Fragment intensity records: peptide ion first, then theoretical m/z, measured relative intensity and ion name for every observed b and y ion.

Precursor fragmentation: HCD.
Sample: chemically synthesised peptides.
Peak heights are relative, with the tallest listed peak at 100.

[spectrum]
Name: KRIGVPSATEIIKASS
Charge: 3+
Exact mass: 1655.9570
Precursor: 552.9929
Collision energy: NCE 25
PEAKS
106.050   22 "y1"
193.082   10 "y2"
264.119   2 "y3"
309.695   4 "y6++"
326.219   7 "b6++"
369.735   9 "b7++"
374.216   2 "y7++"
392.214   14 "y4"
405.253   32 "b8++"
424.740   16 "y8++"
455.777   31 "b9++"
505.298   34 "y5"
520.298   48 "b10++"
552.301   100 "y11++"
554.377   22 "b5"
576.840   33 "b11++"
618.382   32 "y6"
633.382   8 "b12++"
697.430   8 "b13++"
732.948   10 "b14++"
738.462   3 "b7"
747.425   23 "y7"
809.499   14 "b8"
848.472   14 "y8"
919.509   4 "y9"
1006.542   3 "y10"
1039.589   3 "b10"

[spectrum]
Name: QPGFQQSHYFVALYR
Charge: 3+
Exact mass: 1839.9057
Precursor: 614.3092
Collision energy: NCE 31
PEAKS
175.119   20 "y1"
283.140   5 "b3"
338.182   17 "y2"
451.266   20 "y3"
522.303   80 "y4"
534.785   32 "y8++"
578.301   16 "y9++"
621.372   67 "y5"
642.330   16 "y10++"
706.359   18 "y11++"
768.440   100 "y6"
779.894   4 "y12++"
808.404   69 "y13++"
931.504   74 "y7"
1068.562   19 "y8"
1155.595   14 "y9"

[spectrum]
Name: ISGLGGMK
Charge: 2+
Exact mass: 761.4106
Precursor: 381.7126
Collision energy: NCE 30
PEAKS
147.113   12 "y1"
201.123   9 "b2"
258.145   2 "b3"
278.153   8 "y2"
335.175   6 "y3"
392.196   21 "y4"
505.280   6 "y5"
562.302   34 "y6"
649.334   100 "y7"

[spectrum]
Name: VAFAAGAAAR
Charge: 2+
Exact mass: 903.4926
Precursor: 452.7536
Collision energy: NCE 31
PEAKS
171.113   35 "b2"
175.119   10 "y1"
246.156   2 "y2"
258.648   1 "y6++"
294.167   1 "y7++"
317.193   5 "y3"
318.181   19 "b3"
367.701   2 "y8++"
388.230   7 "y4"
389.218   4 "b4"
445.252   59 "y5"
460.255   1 "b5"
516.289   100 "y6"
587.326   80 "y7"
734.394   61 "y8"
805.432   21 "y9"

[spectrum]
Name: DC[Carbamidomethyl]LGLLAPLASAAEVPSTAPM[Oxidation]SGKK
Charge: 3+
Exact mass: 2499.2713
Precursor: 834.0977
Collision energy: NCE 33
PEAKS
147.113   3 "y1"
275.208   1 "y2"
276.065   94 "b2"
332.229   4 "y3"
389.149   21 "b3"
419.261   5 "y4"
446.170   50 "b4"
510.263   13 "y10++"
559.254   25 "b5"
559.797   3 "y11++"
566.297   1 "y5"
663.349   37 "y6"
672.339   10 "b6"
734.387   8 "y7"
738.872   1 "y15++"
743.376   8 "b7"
774.390   4 "y16++"
835.434   6 "y8"
840.428   2 "b8"
879.459   29 "y18++"
914.977   14 "y19++"
922.466   6 "y9"
953.512   1 "b9"
971.519   7 "y20++"
1019.519   100 "y10"
1024.550   3 "b10"
1028.061   2 "y21++"
1056.572   5 "y22++"
1113.114   2 "y23++"
1118.587   17 "y11"
1247.630   13 "y12"
1318.667   17 "y13"
1389.704   8 "y14"
1476.736   12 "y15"
1547.773   6 "y16"
1660.857   2 "y17"
1757.910   5 "y18"

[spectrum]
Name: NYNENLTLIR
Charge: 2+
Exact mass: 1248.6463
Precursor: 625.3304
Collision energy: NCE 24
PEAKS
175.119   16 "y1"
278.114   47 "b2"
288.203   12 "y2"
392.156   8 "b3"
401.287   14 "y3"
429.756   1 "y7++"
486.777   5 "y8++"
502.335   33 "y4"
521.199   9 "b4"
568.309   14 "y9++"
615.419   15 "y5"
635.242   2 "b5"
729.462   29 "y6"
748.326   6 "b6"
849.374   2 "b7"
858.504   32 "y7"
962.458   1 "b8"
972.547   100 "y8"
1075.542   1 "b9"
1135.611   1 "y9"

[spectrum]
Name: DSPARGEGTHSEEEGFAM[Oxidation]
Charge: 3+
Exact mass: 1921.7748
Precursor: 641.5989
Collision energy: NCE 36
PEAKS
166.053   100 "y1"
203.066   2 "b2"
237.090   41 "y2"
300.119   1 "b3"
371.156   1 "b4"
384.159   2 "y3"
436.199   1 "b9++"
504.728   11 "b10++"
527.257   3 "b5"
548.244   14 "b11++"
612.766   20 "b12++"
677.287   23 "b13++"
713.321   8 "b7"
741.808   17 "b14++"
770.319   52 "b15++"
812.339   1 "y15++"
843.853   7 "b16++"
871.390   7 "b9"
879.372   2 "b17++"
1008.449   7 "b10"
1095.481   2 "b11"
1224.524   1 "b12"

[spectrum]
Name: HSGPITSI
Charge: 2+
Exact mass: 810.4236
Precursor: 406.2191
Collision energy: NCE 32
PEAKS
110.071   75 "imm. H"
132.102   90 "y1"
190.090   3 "b4++"
219.134   100 "y2"
225.098   84 "b2"
282.120   55 "b3"
297.156   6 "b6++"
320.182   6 "y3"
379.172   41 "b4"
492.257   78 "b5"
593.304   16 "b6"
680.336   11 "b7"

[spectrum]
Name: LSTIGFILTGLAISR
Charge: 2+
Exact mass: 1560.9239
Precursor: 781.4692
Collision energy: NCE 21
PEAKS
175.119   10 "y1"
262.151   19 "y2"
302.171   12 "b3"
375.235   11 "y3"
415.255   14 "b4"
446.272   22 "y4"
472.277   10 "b5"
559.356   10 "y5"
616.378   53 "y6"
619.345   21 "b6"
681.411   9 "y13++"
717.425   59 "y7"
724.927   6 "y14++"
732.429   17 "b7"
830.509   84 "y8"
845.513   7 "b8"
943.594   57 "y9"
1090.662   30 "y10"
1147.683   100 "y11"
1187.703   8 "b12"

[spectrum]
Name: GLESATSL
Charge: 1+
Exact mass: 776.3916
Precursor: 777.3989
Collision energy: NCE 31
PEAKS
132.102   4 "y1"
171.113   61 "b2"
219.134   43 "y2"
300.155   56 "b3"
320.182   45 "y3"
387.187   54 "b4"
391.219   19 "y4"
458.225   94 "b5"
478.251   36 "y5"
559.272   100 "b6"
607.293   28 "y6"
646.304   46 "b7"

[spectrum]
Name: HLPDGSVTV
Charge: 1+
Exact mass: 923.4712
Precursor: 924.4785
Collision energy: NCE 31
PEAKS
251.150   52 "b2"
463.230   7 "b4"
674.336   100 "y7"
706.352   9 "b7"
787.420   14 "y8"
807.400   7 "b8"